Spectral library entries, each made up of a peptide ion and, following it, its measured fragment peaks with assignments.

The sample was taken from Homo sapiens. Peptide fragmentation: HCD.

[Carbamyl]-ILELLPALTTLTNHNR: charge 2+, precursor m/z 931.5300
120.080 2
129.101 8 a1
136.075 1
138.054 4
145.031 1
157.096 11 b1
161.132 1
169.096 2 PA internal
171.178 1
175.118 1 y1
186.074 1
204.086 2
210.183 1
211.115 4
215.138 2 LT internal
225.101 7
225.804 1
225.822 1
227.074 1
227.174 1 LL internal
229.124 9
243.132 21 LE internal
244.162 1
257.156 23
270.180 29 b2
274.090 2
274.182 9
282.179 2 LPA internal
317.148 2
349.247 1
356.217 18 LEL internal
371.227 2 a3
382.194 1
392.152 2
399.222 95 b3
399.991 1
414.297 5
426.220 2 y3
469.302 2 LELL internal
484.311 2 a4
512.306 33 b4
535.290 2 y9++
540.259 1 y4
567.223 1
619.332 13 y11++
625.389 2 b5
641.305 5 y5
643.297 1
675.872 2 y12++
754.390 2 y6
803.512 2
855.433 5 y7
956.487 9 y8
1069.566 5 y9
1140.607 2 y10
1193.622 2
1194.610 1
1219.654 1 y11-H2O
1220.631 4 y11-NH3
1237.659 100 y11
1350.745 12 y12
1463.816 2 y13
Confidence in the match: 99%

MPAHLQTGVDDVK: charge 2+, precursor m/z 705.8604
110.072 25 immonium H
115.765 3
116.456 3
120.081 6
121.965 3
129.103 33 y1-H2O
130.087 35 y1-NH3
134.916 3
136.076 4
136.150 4
145.730 4
147.114 55 y1
173.129 6
175.120 4
181.097 6
196.092 6
209.105 5 AH internal
229.102 8 b2
246.182 100 y2
246.282 4
251.152 8 HL internal
282.127 7 b3-H2O
300.139 11 b3
306.158 11 PAH internal
327.020 4
350.183 6
350.483 7
361.208 25 y3
409.205 10 a4
419.239 9 PAHL internal
437.198 12 b4
461.106 7
476.235 6 y4
488.204 7
522.286 8 a5
550.284 22 b5
556.295 33 y10++
591.811 21 y11++
632.335 10 y6
640.332 50 y12++
641.344 9
678.343 10 b6
696.856 23 precursor-H2O++
697.349 9 precursor-NH3++
733.381 31 y7
734.374 8
756.636 7
837.397 8
844.416 31 y8-NH3
861.434 27 y8
866.398 7
974.519 50 y9
1165.532 33 b11
1182.607 21 y11
1183.633 8
1264.600 11 b12
Confidence in the match: 99%

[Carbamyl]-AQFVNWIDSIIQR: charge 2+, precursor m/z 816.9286
120.081 7 immonium F
129.055 2
132.077 5
136.076 2
141.996 2
157.097 3
159.091 5 immonium W
168.707 2
175.119 19 y1
190.109 2
197.776 2
200.103 34
206.436 4
214.118 4 VN internal
215.114 9 a2
217.134 3
219.149 8 FV-CO internal
226.081 4 b2-NH3
229.093 4
231.113 4
243.109 100 b2
245.128 9
247.144 4 FV internal
248.139 6 QF-CO internal
260.196 3
270.181 4
273.134 6 NW-CO internal
276.134 7 QF internal
301.130 6 NW internal
303.178 16 y2
303.203 4
315.284 2
317.163 2
318.764 2
342.177 4
345.156 4
347.172 12
358.211 4
361.187 7 FVN internal
362.180 9 a3
369.192 3
373.150 6 b3-NH3
375.203 4 QFV internal
390.177 65 b3
399.234 4 y3-NH3
412.846 2
414.214 6 NWI internal
416.262 19 y3
446.008 2
465.285 2
465.964 2
489.245 16 b4
504.317 10
529.241 3 NWID internal
529.346 6 y4
530.301 3
547.325 6
559.916 2
560.037 2
564.291 2 y9-NH3++
592.264 3
594.054 2
616.378 55 y5
707.325 2
722.500 2
731.405 42 y6
752.755 2
763.196 3
771.919 2
772.347 5 b6-NH3
786.915 2
789.369 11 b6
804.352 2
843.267 2
844.488 39 y7
850.306 2
863.156 2
902.465 4
969.027 2
969.585 2
1002.468 2
1026.785 2
1030.569 35 y8
1100.395 2
1126.612 4
1127.587 18 y9-NH3
1144.611 91 y9
1149.444 5
1169.276 3
1185.990 2
1199.590 3 b10-H2O
1226.667 5
1233.547 2
1243.679 28 y10
1355.732 2
1365.643 2
1390.748 20 y11
1443.445 3
1605.259 2
1621.427 4
Confidence in the match: 99%

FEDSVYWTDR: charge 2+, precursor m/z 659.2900
110.072 3
112.087 4 immonium R-NH3
115.087 2
116.070 3
120.081 75 immonium F
129.102 1
130.065 3
136.076 5 immonium Y
147.112 2
156.113 3
157.108 3 y1-H2O
158.092 10 y1-NH3
159.091 2 immonium W
175.119 100 y1
181.060 2
183.112 2
186.091 8
187.108 2 SV internal
199.180 3
200.140 2
201.123 8
203.066 3 DS internal
212.102 1
217.081 5 TD internal
227.175 6
228.171 2
229.117 5
232.140 4
241.082 2
243.133 2
245.077 4 ED internal
249.123 40 a2
259.092 17
271.176 25
277.088 1
277.118 20 b2
284.123 4 DSV-H2O internal
288.203 5
290.145 2 y2
302.134 3 DSV internal
314.098 2
316.096 3
326.174 3
354.166 13
367.160 2
372.176 24
374.167 2 y3-NH3
378.180 3
384.260 16
391.194 6 y3
392.146 8 b3
395.158 2
401.287 46
413.167 2
439.253 3
445.155 2
457.264 2
461.167 5 b4-H2O
467.249 2
479.177 3 b4
485.260 4
499.299 5
512.319 2
513.305 1
525.252 3
530.329 28
532.242 2
560.245 3
570.303 1
577.272 15 y4
617.349 2
624.333 4
636.356 2
641.234 3
641.362 59
642.350 23
643.345 3
688.313 4
723.310 1
740.335 34 y5
801.397 1
837.439 2
839.402 8 y6
846.493 3
926.437 15 y7
1023.451 2 y8-H2O
1041.463 33 y8
1088.514 2
1105.718 4
1152.505 2
1170.504 6 y9
Confidence in the match: 99%